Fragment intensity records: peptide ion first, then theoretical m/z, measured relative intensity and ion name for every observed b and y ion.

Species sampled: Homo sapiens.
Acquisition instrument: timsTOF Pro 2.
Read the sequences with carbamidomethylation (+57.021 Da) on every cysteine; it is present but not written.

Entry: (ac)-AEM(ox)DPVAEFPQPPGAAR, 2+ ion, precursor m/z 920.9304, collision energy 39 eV
568.320 64 y6
696.379 62 y7
701.281 66 b6
772.318 24 b7
793.432 100 y8
901.361 30 b8
940.500 51 y9
1069.542 14 y10
1336.701 25 y13

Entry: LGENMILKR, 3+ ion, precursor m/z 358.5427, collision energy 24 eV
303.214 36 y2
330.715 71 y5++
416.298 37 y3
480.768 45 y8++
529.382 100 y4
660.423 41 y5
774.465 45 y6

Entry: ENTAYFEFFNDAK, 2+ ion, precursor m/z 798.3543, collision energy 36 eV
244.093 26 b2
333.177 24 y3
345.140 69 b3
416.178 38 b4
447.220 76 y4
579.241 59 b5
594.288 34 y5
726.309 11 b6
741.357 55 y6
855.352 46 b7
870.399 90 y7
1002.420 24 b8
1017.468 100 y8
1149.489 15 b9
1180.531 56 y9
1251.568 18 y10
1352.616 35 y11

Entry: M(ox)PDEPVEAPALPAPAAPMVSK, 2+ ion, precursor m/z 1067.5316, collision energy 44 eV
234.145 77 y2
885.366 53 b8
968.523 75 y10
1053.456 82 b10
1081.607 74 y11
1166.540 89 b11
1249.697 84 y13
1573.757 100 b16

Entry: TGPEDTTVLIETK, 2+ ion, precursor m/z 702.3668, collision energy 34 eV
248.160 40 y2
256.129 30 b3
377.203 96 y3
385.172 26 b4
490.287 72 y4
500.199 31 b5
601.246 25 b6
603.371 34 y5
702.294 51 b7
702.440 20 y6
801.362 29 b8
803.487 100 y7
904.535 15 y8
914.447 44 b9
1019.562 75 y9
1027.531 17 b10
1148.604 40 y10
1156.573 20 b11
1245.657 47 y11
1302.679 15 y12

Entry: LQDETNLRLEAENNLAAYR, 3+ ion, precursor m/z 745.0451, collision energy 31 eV
242.150 14 b2
338.182 15 y2
357.177 16 b3
409.219 20 y3
475.738 28 y8++
480.257 26 y4
485.751 22 b8++
486.219 12 b4
511.257 14 y9++
542.293 17 b9++
587.267 19 b5
593.341 7 y5
606.815 14 b10++
642.333 20 b11++
701.310 14 b6
706.854 18 b12++
707.383 14 y6
710.371 11 y12++
763.876 22 b13++
766.913 28 y13++
814.394 9 b7
820.897 17 b14++
821.426 12 y7
823.934 20 y14++
874.458 30 y15++
877.439 11 b15++
938.979 24 y16++
950.469 16 y8
970.495 14 b8
996.493 100 y17++
1021.506 3 y9
1060.522 22 y18++
1150.549 16 y10
1212.622 9 b10
1263.633 3 y11

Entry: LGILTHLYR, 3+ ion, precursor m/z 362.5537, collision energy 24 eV
294.666 77 y4++
338.182 61 y2
345.190 62 y5++
401.732 70 y6++
451.266 88 y3
458.274 75 y7++
486.785 60 y8++
588.325 100 y4
635.388 59 b6
689.373 93 y5
802.457 86 y6

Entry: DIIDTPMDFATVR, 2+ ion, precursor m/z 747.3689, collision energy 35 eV
229.118 55 b2
342.202 43 b3
375.235 20 y3
446.272 12 y4
457.229 77 b4
558.277 58 b5
593.341 14 y5
708.367 21 y6
786.370 13 b7
839.408 5 y7
936.461 100 y8
1037.508 37 y9
1048.466 11 b9
1152.535 77 y10
1265.620 29 y11

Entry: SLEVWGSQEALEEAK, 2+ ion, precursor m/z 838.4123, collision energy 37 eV
330.166 88 b3
347.193 42 y3
429.234 59 b4
476.235 61 y4
589.319 100 y5
615.314 54 b5
660.356 20 y6
672.335 96 b6
759.367 33 b7
789.399 84 y7
917.457 51 y8
1004.490 66 y9
1016.468 28 b9
1061.511 18 y10
1247.590 57 y11
1346.659 33 y12
1475.701 23 y13

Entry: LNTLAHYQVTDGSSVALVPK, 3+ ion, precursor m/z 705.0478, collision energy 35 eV
228.134 36 b2
244.166 50 y2
329.182 44 b3
343.234 26 y3
400.747 41 y8++
471.246 38 b8++
520.780 24 b9++
527.355 100 y5
571.304 56 b10++
586.830 21 y12++
626.424 31 y6
628.817 40 b11++
650.362 25 b6
657.328 69 b12++
713.456 47 y7
800.488 5 y8
800.920 43 y15++
813.425 45 b7
829.413 21 b16++
836.439 25 y16++
857.509 38 y9
892.981 25 y17++
935.489 46 b18++
941.484 81 b8
943.505 63 y18++
972.536 32 y10
984.015 29 b19++
1000.526 37 y19++
1040.552 20 b9
1073.584 12 y11
1141.600 37 b10
1172.652 13 y12
1256.627 14 b11
1300.711 13 y13

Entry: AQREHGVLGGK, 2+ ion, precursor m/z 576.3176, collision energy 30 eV
261.156 59 y3
374.240 33 y4
530.330 77 y6
622.306 78 b5
667.389 14 y7
679.327 75 b6
778.395 74 b7
891.480 43 b8
948.501 33 b9
1005.522 100 b10

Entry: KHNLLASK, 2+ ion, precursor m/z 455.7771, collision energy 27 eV
234.145 14 y2
266.161 19 b2
305.182 20 y3
380.204 12 b3
418.266 19 y4
493.288 10 b4
531.350 21 y5
606.372 28 b5
645.393 59 y6
677.409 33 b6
764.441 15 b7
782.452 100 y7